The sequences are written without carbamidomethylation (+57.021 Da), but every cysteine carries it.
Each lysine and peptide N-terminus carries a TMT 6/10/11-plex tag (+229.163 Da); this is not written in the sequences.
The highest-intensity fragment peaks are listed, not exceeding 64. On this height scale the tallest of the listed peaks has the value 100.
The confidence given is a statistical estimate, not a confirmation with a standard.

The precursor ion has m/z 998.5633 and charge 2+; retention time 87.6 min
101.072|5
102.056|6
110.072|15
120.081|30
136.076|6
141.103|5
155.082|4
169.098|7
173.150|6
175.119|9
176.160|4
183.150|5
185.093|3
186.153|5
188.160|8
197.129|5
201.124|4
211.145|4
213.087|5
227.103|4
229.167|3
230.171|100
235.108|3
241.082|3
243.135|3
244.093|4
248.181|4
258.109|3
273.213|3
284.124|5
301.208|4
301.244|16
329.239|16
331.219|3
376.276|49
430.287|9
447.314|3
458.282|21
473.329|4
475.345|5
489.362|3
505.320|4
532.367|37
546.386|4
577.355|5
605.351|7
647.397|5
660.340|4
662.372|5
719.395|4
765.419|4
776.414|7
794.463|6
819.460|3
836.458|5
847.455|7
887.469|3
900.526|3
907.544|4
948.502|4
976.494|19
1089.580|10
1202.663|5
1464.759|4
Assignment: VEFGGGAELLFDGVK 0.99
Mods: only the fixed ones | Formula: C87[13C]8H148N18[15N]2O26 | Calculated monoisotopic mass: 1995.1083 Da | Mass error: +1.9 ppm | Bond coverage: 14 of 14 | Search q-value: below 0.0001 | Source protein: Ubiquitin-related modifier 1 (Urm1, Q9D2P4) | Position in protein: 9-23 | Species: Mus musculus | Observed mass: 1995.112 Da | Order not shown by the fragments: none
Annotation:
mz,ion
376.276,y1
475.345,y2
532.367,y3
647.397,y4
794.463,y5
907.544,y6
329.239,b1
458.282,b2
605.351,b3
662.372,b4
719.395,b5
776.414,b6
847.455,b7
976.494,b8
1089.580,b9
1202.663,b10
1464.759,b12
301.244,a1
430.287,a2
577.355,a3
819.460,a7
948.502,a8
243.135,internal EL
258.109,internal GAE
102.056,E immonium
120.081,F immonium
230.171,intact tag

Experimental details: Material from Mus musculus was analysed. Experimental condition: material: skeletal muscle. Digestion protease: trypsin. MS/MS acquired on Q Exactive HF.